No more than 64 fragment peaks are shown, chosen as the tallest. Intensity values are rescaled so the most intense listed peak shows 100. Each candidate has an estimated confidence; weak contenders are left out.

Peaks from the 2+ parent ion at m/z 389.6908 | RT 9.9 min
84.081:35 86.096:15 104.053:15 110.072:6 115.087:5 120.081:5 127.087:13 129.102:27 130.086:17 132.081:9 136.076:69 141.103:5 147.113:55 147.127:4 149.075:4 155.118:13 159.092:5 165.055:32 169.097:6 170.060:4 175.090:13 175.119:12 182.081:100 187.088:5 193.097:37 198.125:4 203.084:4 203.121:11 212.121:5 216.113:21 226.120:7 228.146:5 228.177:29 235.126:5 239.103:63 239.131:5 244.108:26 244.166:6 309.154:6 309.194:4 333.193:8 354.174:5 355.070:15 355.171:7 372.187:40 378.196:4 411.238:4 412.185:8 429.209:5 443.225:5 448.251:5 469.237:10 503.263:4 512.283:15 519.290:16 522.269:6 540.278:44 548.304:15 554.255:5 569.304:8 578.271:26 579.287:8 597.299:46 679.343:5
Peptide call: KGGEPAGY, very strong, 99%
Chemical formula: C34H51N9O12; Error: +1.7 ppm; Intensity explained: 46%; Order not shown by the fragments: K1-E4
Peak identities:
84.081 35 immonium K-17
86.096 15 ?
104.053 15 ?
110.072 6 ?
115.087 5 ?
120.081 5 ?
127.087 13 ?
129.102 27 ?
130.086 17 ?
132.081 9 ?
136.076 69 immonium Y
141.103 5 ?
147.113 55 ?
147.127 4 ?
149.075 4 ?
155.118 13 ?
159.092 5 ?
165.055 32 ?
169.097 6 b2-17
170.060 4 ?
175.090 13 ?
175.119 12 ?
182.081 100 y1
187.088 5 ?
193.097 37 ?
198.125 4 ?
203.084 4 ?
203.121 11 ?
212.121 5 ?
216.113 21 ?
226.120 7 b3-17
228.146 5 ?
228.177 29 ?
235.126 5 b5(2+)
239.103 63 y2
239.131 5 ?
244.108 26 ?
244.166 6 ?
309.154 6 ?
309.194 4 ?
333.193 8 ?
354.174 5 b4-18
355.070 15 ?
355.171 7 ?
372.187 40 b4
378.196 4 ?
411.238 4 ?
412.185 8 ?
429.209 5 ?
443.225 5 ?
448.251 5 ?
469.237 10 b5
503.263 4 ?
512.283 15 a6
519.290 16 ?
522.269 6 b6-18
540.278 44 b6
548.304 15 ?
554.255 5 ?
569.304 8 a7
578.271 26 ?
579.287 8 b7-18
597.299 46 b7
679.343 5 ?

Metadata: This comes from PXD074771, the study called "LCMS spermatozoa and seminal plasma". The sample analysed here came from Equus caballus. Recorded for this sample: material: seminal plasma. The digest was prepared with trypsin. The spectra come from Q Exactive HF, and fragmentation was by HCD.